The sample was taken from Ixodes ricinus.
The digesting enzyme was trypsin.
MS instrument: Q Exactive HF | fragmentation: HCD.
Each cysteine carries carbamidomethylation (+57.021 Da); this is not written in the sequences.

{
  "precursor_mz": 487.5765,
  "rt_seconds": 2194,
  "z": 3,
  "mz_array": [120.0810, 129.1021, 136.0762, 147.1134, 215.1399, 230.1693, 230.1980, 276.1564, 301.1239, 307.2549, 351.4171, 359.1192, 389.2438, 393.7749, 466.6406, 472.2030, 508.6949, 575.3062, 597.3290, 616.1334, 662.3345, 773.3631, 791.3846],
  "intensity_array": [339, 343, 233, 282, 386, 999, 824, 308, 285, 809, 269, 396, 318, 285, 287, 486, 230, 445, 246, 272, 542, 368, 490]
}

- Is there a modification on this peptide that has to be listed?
  No, there is none to report.

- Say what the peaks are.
  y1+ +K = 147.1134 | y2+ +E = 276.1564 | y3+ +L = 389.2438 | y5+ +GE = 575.3062 | y6+ +S = 662.3345 | y7+ +E = 791.3846 | b4+ = 472.2030 | y1-H2O+ = 129.1021 | y7-H2O+ = 773.3631 | DNE internal = 359.1192

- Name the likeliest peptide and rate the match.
  IDNEVVESGELEK (secure)

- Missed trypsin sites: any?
  The peptide contains none.

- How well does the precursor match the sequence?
  Calc. m/z 487.5753, error +2.4 ppm.

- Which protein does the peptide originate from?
  Calreticulin (A0A0K8RN83), residues 186 to 198 (other genes whose proteins hold it: 5).

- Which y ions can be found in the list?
  y1, y2, y3, y5, y6 and y7.